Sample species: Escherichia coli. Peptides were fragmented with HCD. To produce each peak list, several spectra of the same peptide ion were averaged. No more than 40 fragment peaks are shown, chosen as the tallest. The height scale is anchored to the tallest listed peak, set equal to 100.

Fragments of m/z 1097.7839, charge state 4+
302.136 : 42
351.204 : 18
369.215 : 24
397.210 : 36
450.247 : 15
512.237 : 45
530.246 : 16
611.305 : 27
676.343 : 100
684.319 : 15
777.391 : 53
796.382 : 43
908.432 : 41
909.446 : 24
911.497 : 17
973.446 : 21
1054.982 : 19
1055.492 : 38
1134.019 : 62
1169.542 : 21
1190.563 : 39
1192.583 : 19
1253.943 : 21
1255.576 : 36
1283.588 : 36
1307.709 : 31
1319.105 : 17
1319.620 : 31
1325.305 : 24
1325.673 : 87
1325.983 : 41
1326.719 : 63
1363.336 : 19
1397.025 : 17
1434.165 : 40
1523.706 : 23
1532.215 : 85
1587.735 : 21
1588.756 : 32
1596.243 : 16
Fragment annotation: 450.25 -> y3, 676.34 -> y5, 777.39 -> y6, 908.43 -> y7, 1055.49 -> y8, 1169.54 -> y9, 1283.59 -> y10, 973.45 -> y15 2+, 1054.98 -> y16 2+, 1134.02 -> y18 2+, 1190.56 -> y19 2+, 1319.11 -> y21 2+, 1434.17 -> y23 2+, 1532.22 -> y25 2+, 1596.24 -> y26 2+, 1253.94 -> y32 3+, 1325.31 -> y34 3+, 302.14 -> b3, 530.25 -> b5, 1523.71 -> y25-NH3 2+, 1587.74 -> y26-NH3 2+, 397.21 -> b4-H2O, 512.24 -> b5-H2O, 611.31 -> b6-H2O, 796.38 -> b8-H2O, 1307.71 -> b13-H2O, 684.32 -> PVTEQE internal, 909.45 -> y7 isotope, 1319.62 -> y21 2+ isotope
Peptide: EATIDVNALAAKQPVTEQEIASYYEQNKNNFMTPEQFR (prob. 0.99)